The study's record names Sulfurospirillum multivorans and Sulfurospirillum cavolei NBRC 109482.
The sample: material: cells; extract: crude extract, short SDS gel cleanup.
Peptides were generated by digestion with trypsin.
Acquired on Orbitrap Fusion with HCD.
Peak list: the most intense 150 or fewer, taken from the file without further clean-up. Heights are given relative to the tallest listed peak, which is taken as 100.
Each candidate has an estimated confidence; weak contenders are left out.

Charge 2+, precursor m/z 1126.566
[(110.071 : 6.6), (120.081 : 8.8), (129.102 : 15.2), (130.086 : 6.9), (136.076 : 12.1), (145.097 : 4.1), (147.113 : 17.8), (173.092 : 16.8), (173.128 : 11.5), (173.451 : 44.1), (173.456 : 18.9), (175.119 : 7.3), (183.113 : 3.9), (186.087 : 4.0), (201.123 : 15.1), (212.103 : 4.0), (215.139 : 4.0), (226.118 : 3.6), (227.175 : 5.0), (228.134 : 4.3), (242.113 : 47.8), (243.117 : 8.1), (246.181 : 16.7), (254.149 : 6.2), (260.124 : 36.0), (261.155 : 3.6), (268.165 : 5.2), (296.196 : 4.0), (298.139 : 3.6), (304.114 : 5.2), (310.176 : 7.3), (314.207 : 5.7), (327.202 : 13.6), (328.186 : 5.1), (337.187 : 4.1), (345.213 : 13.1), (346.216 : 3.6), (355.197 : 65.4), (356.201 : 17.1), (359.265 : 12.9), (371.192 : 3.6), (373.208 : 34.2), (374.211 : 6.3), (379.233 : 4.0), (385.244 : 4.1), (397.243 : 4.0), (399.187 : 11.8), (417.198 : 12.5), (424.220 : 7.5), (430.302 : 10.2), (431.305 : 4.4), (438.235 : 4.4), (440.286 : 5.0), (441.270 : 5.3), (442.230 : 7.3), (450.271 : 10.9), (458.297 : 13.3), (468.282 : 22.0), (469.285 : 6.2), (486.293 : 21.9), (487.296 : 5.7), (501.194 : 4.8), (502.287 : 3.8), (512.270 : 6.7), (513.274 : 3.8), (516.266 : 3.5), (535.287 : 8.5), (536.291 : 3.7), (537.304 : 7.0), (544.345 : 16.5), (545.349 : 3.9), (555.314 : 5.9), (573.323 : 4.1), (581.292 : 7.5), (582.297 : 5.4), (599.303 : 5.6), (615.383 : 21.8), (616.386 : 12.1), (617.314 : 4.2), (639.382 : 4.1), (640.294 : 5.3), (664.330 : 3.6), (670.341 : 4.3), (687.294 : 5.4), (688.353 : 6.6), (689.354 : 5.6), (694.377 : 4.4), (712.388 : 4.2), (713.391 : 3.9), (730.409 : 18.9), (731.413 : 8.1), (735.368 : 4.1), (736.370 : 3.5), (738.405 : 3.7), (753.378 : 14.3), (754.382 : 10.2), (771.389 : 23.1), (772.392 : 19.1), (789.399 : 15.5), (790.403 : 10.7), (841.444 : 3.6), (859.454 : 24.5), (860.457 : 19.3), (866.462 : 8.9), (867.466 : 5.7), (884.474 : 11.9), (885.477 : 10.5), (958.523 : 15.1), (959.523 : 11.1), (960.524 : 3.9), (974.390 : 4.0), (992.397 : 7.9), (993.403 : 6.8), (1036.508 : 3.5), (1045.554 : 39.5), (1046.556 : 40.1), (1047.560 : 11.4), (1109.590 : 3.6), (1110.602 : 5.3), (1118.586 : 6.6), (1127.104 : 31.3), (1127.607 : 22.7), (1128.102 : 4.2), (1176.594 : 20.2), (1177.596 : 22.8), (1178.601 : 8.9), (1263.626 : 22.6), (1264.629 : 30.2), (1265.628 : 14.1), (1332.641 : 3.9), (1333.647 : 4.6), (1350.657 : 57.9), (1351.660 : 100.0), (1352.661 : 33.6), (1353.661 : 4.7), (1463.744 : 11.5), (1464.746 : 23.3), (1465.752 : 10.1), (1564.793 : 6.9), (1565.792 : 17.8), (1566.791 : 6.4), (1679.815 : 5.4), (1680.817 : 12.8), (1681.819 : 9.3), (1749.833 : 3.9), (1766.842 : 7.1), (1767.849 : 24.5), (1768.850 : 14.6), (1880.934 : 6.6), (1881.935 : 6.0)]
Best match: TASILSDTISSMSVEDANAIVK - confident
Modifications: none | Elemental formula: C94H162N24O37S | Calculated monoisotopic mass: 2251.1253 Da | Intensity explained: 59% | Cleavages seen: 20 of 21 | Taxon: Sulfurospirillum multivorans | Order not shown by the fragments: T1-A2
Matched peaks:
y1	147.113
y2	246.181
y3	359.265
y4	430.302
y5	544.345
y6	615.383
y7	730.409
y8	859.454
y9	958.523
y10	1045.554
y11	1176.594
y12	1263.626
y13	1350.657
y14	1463.744
y15	1564.793
y16	1679.815
y17	1766.842
b2	173.092
b3	260.124
b4	373.208
b5	486.293
b6	573.323
b7	688.353
b8	789.399
y1-H2O	129.102
y1-NH3	130.086
y8-H2O	841.444
y13-H2O	1332.641
y17-NH3	1749.833
b3-H2O	242.113
b4-H2O	355.197
b5-H2O	468.282
b6-H2O	555.314
b7-H2O	670.341
b8-H2O	771.389
b9-H2O	884.474
a2	145.097
a4	345.213
a5	458.297
SI-CO internal	173.128
SI-H2O internal	183.113
AN internal	186.087
SI internal	201.123
TI internal	215.139
IL internal	227.175
SIL-H2O internal	296.196
SDT internal	304.114
SIL internal	314.207
ASIL internal	385.244
LSDT internal	417.198
b3-H2O iso1	243.117
a4 iso1	346.216
b4-H2O iso1	356.201
b4 iso1	374.211
y4 iso1	431.305
b5-H2O iso1	469.285
b5 iso1	487.296
y5 iso1	545.349
y6 iso1	616.386
b7 iso1	689.354
y7 iso1	731.413
b8-H2O iso1	772.392
b8 iso1	790.403
y8 iso1	860.457
b9-H2O iso1	885.477
y9 iso1	959.523
y9 iso2	960.524
y10 iso1	1046.556
y10 iso2	1047.560
y11 iso1	1177.596
y11 iso2	1178.601
y12 iso1	1264.629
y12 iso2	1265.628
y13-H2O iso1	1333.647